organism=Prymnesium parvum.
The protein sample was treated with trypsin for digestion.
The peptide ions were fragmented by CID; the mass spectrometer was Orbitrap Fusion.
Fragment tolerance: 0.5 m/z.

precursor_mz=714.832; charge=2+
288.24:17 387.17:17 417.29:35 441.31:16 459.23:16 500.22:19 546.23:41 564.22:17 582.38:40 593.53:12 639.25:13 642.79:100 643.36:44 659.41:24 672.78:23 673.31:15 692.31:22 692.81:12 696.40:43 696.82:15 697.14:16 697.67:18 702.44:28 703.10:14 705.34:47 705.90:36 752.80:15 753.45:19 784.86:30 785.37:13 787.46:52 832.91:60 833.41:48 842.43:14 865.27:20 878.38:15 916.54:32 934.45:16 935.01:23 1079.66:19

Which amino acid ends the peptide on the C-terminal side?
Arginine (R)

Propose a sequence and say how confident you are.
EGYYEQLEEIR
ID confidence: high

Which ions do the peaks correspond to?
y2 +IR: 288.24
y3 +E: 417.29
y4 +E: 546.23
y5 +L: 659.41
y6 +Q: 787.46
y7 +E: 916.54
y7(2+): 459.23
y8 +Y: 1079.66
parent-18(2+): 705.34